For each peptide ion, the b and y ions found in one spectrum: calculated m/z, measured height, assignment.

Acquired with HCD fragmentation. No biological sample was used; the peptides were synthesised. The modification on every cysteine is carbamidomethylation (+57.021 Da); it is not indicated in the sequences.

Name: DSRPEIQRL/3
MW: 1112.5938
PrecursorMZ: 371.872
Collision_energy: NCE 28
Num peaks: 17
132.1019 13 y1+
180.0873 2 b3++
203.0663 4 b2+
208.6344 1 y3++
265.1765 2 y4++
288.2030 13 y2+
293.1350 4 b5++
359.1674 28 b3+
378.2242 9 y6++
416.2616 100 y3+
456.2747 30 y7++
499.7907 47 y8++
529.3456 18 y4+
585.2627 44 b5+
658.3882 7 y5+
698.3468 1 b6+
755.4410 6 y6+

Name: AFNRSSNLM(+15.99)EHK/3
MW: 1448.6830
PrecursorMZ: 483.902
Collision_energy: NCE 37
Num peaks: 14
147.1128 40 y1+
219.1128 21 b2+
284.1717 100 y2+
337.1705 8 y5++
413.2143 13 y3+
489.2568 14 b4+
560.2497 51 y4+
576.2889 36 b5+
616.2960 30 y10++
663.3209 25 b6+
673.3338 26 y5+
689.8303 13 y11++
777.3638 85 b7+
890.4479 10 b8+

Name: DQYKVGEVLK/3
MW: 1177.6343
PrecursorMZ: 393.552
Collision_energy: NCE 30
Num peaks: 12
147.1128 82 y1+
180.1363 3 y3++
244.0928 35 b2+
260.1969 55 y2+
273.1683 2 y5++
359.2653 35 y3+
386.7500 40 y7++
468.2816 24 y8++
488.3079 14 y4+
545.3293 85 y5+
644.3978 100 y6+
772.4927 14 y7+

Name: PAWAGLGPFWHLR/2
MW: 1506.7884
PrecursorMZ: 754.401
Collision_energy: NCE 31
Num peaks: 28
169.0972 30 b2+
175.1190 11 y1+
288.2030 10 y2+
355.1765 42 b3+
425.2619 13 y3+
426.2136 29 b4+
428.2348 5 y6++
456.7456 5 y7++
483.2350 17 b5+
513.2876 2 y8++
541.7983 8 y9++
577.3169 8 y10++
596.3191 11 b6+
611.3412 9 y4+
653.3406 6 b7+
670.3566 20 y11++
705.8751 7 y12++
758.4097 2 y5+
855.4624 42 y6+
897.4617 1 b9+
912.4839 100 y7+
1025.5680 22 y8+
1082.5894 92 y9+
1153.6265 66 y10+
1220.6000 3 b11+
1333.6841 3 b12+
1339.7058 23 y11+
1410.7429 8 y12+